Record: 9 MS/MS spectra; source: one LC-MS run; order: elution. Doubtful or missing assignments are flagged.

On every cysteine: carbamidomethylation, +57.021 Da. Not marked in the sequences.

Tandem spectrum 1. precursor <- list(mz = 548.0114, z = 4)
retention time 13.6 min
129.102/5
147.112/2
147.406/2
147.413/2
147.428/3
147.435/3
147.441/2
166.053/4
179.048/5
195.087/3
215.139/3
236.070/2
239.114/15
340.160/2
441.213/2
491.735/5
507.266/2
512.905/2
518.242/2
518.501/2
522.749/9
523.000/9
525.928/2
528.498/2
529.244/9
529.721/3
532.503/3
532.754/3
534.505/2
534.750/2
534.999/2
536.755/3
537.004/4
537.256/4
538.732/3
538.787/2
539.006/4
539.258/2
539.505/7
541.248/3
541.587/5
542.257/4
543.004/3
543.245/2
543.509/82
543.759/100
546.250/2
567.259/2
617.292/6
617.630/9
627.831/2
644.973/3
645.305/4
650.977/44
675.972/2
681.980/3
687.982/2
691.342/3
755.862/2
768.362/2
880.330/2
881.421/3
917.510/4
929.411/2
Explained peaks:
147.112	y1 +K
768.362	y14^2+
617.292	y17^3+ +GEK
650.977	y18^3+ +T
522.749	y19^4+ +H
239.114	b2 +TH
340.160	b3 +T
546.250	b15^3+
129.102	y1-H2O
881.421	y8-NH3
441.213	y8-NH3^2+
543.509	parent-H2O^4+
543.759	parent-NH3^4+
195.087	internal HG
523.000	y19^4+ iso1
617.630	y17^3+ iso1
Putative peptide: THTGEKPHGCSVCGKAFSTK 0.90
Monoisotopic mass: 2188.0154 Da; Precursor mass error: +0.5 ppm; Matched intensity: 68%; Order taken from the database: G4-K6, P7-K15, A16-T19

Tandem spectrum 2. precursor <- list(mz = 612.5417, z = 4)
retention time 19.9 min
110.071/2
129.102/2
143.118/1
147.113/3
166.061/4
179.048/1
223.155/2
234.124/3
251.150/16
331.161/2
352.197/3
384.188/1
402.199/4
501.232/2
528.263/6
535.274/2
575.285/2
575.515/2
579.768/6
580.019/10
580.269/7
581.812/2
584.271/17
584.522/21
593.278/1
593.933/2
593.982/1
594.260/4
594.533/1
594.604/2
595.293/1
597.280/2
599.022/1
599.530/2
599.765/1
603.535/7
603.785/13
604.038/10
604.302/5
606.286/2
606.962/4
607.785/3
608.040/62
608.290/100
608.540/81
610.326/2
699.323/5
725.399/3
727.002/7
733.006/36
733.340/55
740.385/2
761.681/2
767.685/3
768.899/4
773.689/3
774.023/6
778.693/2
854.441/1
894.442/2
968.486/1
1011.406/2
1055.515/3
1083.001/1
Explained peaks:
147.113	y1 +K
699.323	y17^3+
733.006	y18^3+ +T
778.693	y19^3+ +H
584.271	y19^4+
251.150	b2 +IH
352.197	b3 +T
767.685	b19^3+
129.102	y1-H2O
223.155	a2
608.040	parent-H2O^4+
608.290	parent-NH3^4+
110.071	Imm-H
584.522	y19^4+ iso1
608.540	parent-NH3^4+ iso1
733.340	y18^3+ iso1
Putative peptide: IHTGERPYQCAQCARSFTHK 0.60 / something unlisted 0.40

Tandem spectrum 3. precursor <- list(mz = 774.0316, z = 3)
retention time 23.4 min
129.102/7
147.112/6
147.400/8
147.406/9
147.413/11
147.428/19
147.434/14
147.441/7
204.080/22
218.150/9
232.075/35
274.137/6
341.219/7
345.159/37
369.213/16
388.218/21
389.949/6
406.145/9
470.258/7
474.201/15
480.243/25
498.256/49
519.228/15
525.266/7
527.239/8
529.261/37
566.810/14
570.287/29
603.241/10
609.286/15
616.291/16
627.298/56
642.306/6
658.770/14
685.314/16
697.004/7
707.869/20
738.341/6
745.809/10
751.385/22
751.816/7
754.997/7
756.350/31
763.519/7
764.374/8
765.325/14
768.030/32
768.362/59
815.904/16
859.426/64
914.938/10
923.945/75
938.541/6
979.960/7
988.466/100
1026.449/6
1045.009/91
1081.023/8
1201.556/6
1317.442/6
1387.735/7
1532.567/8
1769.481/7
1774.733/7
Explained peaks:
147.112	y1 +K
218.150	y2 +A
707.869	y12^2+
751.385	y13^2+ +S
815.904	y14^2+ +E
859.426	y15^2+ +S
923.945	y16^2+ +E
988.466	y17^2+ +E
1045.009	y18^2+ +L
697.004	y18^3+
232.075	b2 +CA
345.159	b3 +L
474.201	b4 +E
603.241	b5 +E
129.102	y1-H2O
914.938	y16-H2O^2+
979.960	y17-NH3^2+
204.080	a2
768.030	parent-H2O^3+
768.362	parent-NH3^3+
Putative peptide: CALEESESPGEPRHHSWIAK 0.90
Monoisotopic mass: 2319.0702 Da; Precursor mass error: +1.2 ppm; Matched intensity: 52%; Order taken from the database: C1-A2, P9-I18

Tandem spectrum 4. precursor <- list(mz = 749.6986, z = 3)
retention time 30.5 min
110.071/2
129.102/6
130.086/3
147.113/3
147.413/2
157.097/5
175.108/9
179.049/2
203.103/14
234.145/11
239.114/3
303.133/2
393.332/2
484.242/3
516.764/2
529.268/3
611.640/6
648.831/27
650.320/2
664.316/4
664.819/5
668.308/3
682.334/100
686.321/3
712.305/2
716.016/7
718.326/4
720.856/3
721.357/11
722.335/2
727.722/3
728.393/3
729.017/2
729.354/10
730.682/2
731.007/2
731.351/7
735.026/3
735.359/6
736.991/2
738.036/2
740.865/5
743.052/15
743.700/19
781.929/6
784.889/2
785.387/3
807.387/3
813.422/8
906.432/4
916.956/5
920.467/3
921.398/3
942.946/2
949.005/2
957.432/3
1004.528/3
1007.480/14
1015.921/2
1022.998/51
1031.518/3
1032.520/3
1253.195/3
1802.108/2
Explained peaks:
147.113	y1 +K
234.145	y2 +S
807.387	y8
920.467	y9 +L
529.268	y10^2+ +H
916.956	y16^2+
1022.998	y18^2+ +PD
682.334	y18^3+
716.016	y19^3+ +T
203.103	b2 +TT
664.316	b11^2+
720.856	b12^2+ +L
784.889	b13^2+ +Q
942.946	b17^2+
1007.480	b18^2+ +E
129.102	y1-H2O
130.086	y1-NH3
175.108	a2
743.700	parent-H2O^3+
110.071	Imm-H
664.819	b11^2+ iso1
785.387	b13^2+ iso1
Putative peptide: TTPDCQLRAFHLQSSAAESK 0.90
Monoisotopic mass: 2246.0750 Da; Precursor mass error: -0.4 ppm; Matched intensity: 59%; Order taken from the database: P3-D4, C5-F10, S14-A17

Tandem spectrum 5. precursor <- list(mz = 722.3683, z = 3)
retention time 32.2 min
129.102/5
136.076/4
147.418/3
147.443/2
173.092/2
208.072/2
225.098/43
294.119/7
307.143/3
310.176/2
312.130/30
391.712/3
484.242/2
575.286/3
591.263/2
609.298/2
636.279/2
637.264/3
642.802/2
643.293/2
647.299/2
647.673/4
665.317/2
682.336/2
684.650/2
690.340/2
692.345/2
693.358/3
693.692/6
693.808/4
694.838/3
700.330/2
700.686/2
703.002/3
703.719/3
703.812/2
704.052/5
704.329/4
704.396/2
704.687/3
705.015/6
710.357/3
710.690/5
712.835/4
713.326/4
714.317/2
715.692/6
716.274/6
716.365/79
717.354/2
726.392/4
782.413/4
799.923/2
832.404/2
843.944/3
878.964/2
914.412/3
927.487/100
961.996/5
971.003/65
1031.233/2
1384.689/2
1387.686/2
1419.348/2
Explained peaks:
782.413	y8
391.712	y8^2+
726.392	y14^2+
799.923	y15^2+ +F
878.964	y17^2+ +AS
927.487	y18^2+ +P
971.003	y19^2+ +S
647.673	y19^3+
693.358	y20^3+ +H
225.098	b2 +SH
312.130	b3 +S
714.317	b7
484.242	b9^2+ +PR
692.345	b13^2+
961.996	y19-H2O^2+
294.119	b3-H2O
716.365	parent-H2O^3+
173.092	internal AT
693.692	y20^3+ iso1
Putative peptide: SHSPASFPRPFATPPATPGSR 0.90
Monoisotopic mass: 2164.0814 Da; Precursor mass error: +0.8 ppm; Matched intensity: 74%; Order taken from the database: A5-S6, P8-R9, P10-T13, P14-R21

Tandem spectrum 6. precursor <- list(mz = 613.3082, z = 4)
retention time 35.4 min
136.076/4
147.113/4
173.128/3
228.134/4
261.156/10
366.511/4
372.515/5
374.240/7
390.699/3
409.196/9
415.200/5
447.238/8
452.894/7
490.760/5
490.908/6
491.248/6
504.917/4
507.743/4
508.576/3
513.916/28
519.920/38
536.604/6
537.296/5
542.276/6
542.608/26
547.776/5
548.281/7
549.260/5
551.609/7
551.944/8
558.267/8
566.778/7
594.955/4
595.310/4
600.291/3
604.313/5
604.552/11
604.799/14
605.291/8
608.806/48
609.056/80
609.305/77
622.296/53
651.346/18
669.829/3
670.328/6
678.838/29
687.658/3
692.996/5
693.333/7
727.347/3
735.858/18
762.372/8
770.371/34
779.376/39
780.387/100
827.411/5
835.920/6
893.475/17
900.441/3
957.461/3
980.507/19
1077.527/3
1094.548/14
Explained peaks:
147.113	y1 +K
261.156	y2 +N
374.240	y3 +L
651.346	y5 +NY
780.387	y6 +E
390.699	y6^2+
893.475	y7 +I
447.238	y7^2+
980.507	y8 +S
490.760	y8^2+
1094.548	y9 +N
547.776	y9^2+
604.313	y10^2+ +L
900.441	b7
507.743	b8^2+ +N
558.267	b9^2+ +T
372.515	b9^3+
622.296	b10^2+ +Q
415.200	b10^3+
678.838	b11^2+ +L
452.894	b11^3+
735.858	b12^2+ +N
490.908	b12^3+
779.376	b13^2+ +S
519.920	b13^3+
835.920	b14^2+ +I
957.461	b16^2+ +EN
692.996	b17^3+ +Y
762.372	y6-H2O
1077.527	y9-NH3
595.310	y10-H2O^2+
549.260	b9-H2O^2+
669.829	b11-H2O^2+
670.328	b11-NH3^2+
727.347	b12-NH3^2+
770.371	b13-H2O^2+
827.411	b14-NH3^2+
608.806	parent-H2O^4+
609.056	parent-NH3^4+
228.134	internal LN
136.076	Imm-Y
548.281	y9^2+ iso1
609.305	parent-NH3^4+ iso1
693.333	b17^3+ iso1
Putative peptide: RPKTCEQNTQLNSIENYLNK 0.99
Monoisotopic mass: 2449.2020 Da; Precursor mass error: +0.7 ppm; Matched intensity: 82%; Order taken from the database: R1-Q7

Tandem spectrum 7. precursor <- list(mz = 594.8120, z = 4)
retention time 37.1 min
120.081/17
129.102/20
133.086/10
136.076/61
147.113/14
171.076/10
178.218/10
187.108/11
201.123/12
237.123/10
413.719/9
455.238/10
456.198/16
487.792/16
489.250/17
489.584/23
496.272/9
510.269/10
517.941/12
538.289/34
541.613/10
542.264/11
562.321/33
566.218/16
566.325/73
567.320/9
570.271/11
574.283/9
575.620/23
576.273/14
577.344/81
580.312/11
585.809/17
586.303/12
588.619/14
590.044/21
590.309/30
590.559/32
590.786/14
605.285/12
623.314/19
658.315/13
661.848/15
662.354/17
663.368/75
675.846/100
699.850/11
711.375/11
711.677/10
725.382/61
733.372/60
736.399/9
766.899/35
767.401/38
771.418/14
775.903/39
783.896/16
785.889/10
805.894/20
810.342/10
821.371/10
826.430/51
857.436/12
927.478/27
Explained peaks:
147.113	y1 +K
562.321	y5
663.368	y6 +T
826.430	y7 +Y
413.719	y7^2+
927.478	y8 +T
736.399	b6
510.269	b8^2+ +PW
675.846	b11^2+ +PAY
725.382	b12^2+ +V
775.903	b13^2+ +T
857.436	b14^2+ +Y
129.102	y1-H2O
455.238	y8-H2O^2+
586.303	y10-H2O^2+
766.899	b13-H2O^2+
590.309	parent-H2O^4+
590.559	parent-NH3^4+
201.123	internal VT
136.076	Imm-Y
767.401	b13-H2O^2+ iso1
Putative peptide: LLEKHDPWPAYVTYTSQTVK 0.90
Monoisotopic mass: 2375.2161 Da; Precursor mass error: +1.2 ppm; Matched intensity: 47%; Order taken from the database: L1-D6, P7-W8, P9-Y11, S16-V19

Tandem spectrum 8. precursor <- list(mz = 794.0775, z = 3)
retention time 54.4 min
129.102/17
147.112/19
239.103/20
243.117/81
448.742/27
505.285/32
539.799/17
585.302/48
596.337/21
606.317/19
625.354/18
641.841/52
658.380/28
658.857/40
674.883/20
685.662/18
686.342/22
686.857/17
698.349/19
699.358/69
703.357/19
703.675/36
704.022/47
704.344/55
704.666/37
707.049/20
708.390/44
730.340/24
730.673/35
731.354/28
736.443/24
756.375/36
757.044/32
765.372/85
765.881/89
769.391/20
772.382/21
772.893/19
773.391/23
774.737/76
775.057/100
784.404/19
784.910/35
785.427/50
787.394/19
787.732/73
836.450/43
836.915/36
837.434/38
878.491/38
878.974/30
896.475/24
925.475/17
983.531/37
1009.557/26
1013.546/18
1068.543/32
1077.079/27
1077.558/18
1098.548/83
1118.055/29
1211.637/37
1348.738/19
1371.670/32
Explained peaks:
147.112	y1 +K
708.390	y6
836.450	y7 +Q
983.531	y8 +F
1098.548	y9 +D
1211.637	y10 +L
606.317	y10^2+
1371.670	y11 +C
686.342	y11^2+
736.443	b7
896.475	b8 +C
448.742	b8^2+
1009.557	b9 +L
505.285	b9^2+
585.302	b10^2+ +C
641.841	b11^2+ +L
699.358	b12^2+ +D
772.893	b13^2+ +F
836.915	b14^2+ +Q
129.102	y1-H2O
773.391	b13^2+ iso1
Putative peptide: RPALQGLCLCLDFQFDTVVK 0.85 / PRALQGLCLCLDFQFDTVVK 0.05
Two adjacent residues could be the other way round.
Monoisotopic mass: 2379.2079 Da; Precursor mass error: +1.2 ppm; Matched intensity: 32%; Order taken from the database: R1-L7, F15-V19

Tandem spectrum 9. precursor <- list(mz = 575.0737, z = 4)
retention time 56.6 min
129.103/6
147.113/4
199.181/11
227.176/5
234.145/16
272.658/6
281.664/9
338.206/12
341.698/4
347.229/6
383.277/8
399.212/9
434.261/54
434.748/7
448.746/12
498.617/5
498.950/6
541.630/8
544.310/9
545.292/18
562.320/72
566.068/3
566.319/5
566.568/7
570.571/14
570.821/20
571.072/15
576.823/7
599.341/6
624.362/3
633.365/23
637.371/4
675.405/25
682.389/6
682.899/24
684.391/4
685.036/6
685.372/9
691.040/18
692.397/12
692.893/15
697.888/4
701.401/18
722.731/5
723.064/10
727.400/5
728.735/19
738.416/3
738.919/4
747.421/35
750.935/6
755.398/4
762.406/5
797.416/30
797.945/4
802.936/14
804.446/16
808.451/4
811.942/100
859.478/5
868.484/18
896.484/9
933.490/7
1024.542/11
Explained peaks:
147.113	y1 +K
234.145	y2 +S
347.229	y3 +L
434.261	y4 +S
562.320	y5 +Q
281.664	y5^2+
675.405	y6 +L
338.206	y6^2+
804.446	y7 +E
933.490	y8 +E
637.371	y11^2+ +KIV
701.401	y12^2+ +Q
750.935	y13^2+ +V
808.451	y14^2+ +D
691.040	y18^3+
728.735	y19^3+ +L
227.176	b2 +LL
383.277	b3 +R
682.389	b6 +PSD
341.698	b6^2+
797.416	b7 +D
399.212	b7^2+
896.484	b8 +V
448.746	b8^2+
1024.542	b9 +Q
576.823	b10^2+ +K
633.365	b11^2+ +I
682.899	b12^2+ +V
747.421	b13^2+ +E
498.617	b13^3+
811.942	b14^2+ +E
541.630	b14^3+
868.484	b15^2+ +L
129.103	y1-H2O
544.310	y5-H2O
545.292	y5-NH3
272.658	y5-H2O^2+
692.397	y12-H2O^2+
692.893	y12-NH3^2+
624.362	b11-H2O^2+
738.416	b13-H2O^2+
802.936	b14-H2O^2+
859.478	b15-H2O^2+
199.181	a2
570.571	parent-H2O^4+
570.821	parent-NH3^4+
498.950	b13^3+ iso1
571.072	parent-NH3^4+ iso1
738.919	b13-H2O^2+ iso1
Putative peptide: LLRPSDDVQKIVEELQSLSK 0.99
Monoisotopic mass: 2296.2638 Da; Precursor mass error: +0.8 ppm; Matched intensity: 90%; Order taken from the database: P4-D6

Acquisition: Sample details: run type: standard. MS/MS fragmentation: HCD. Material: synthetic peptides.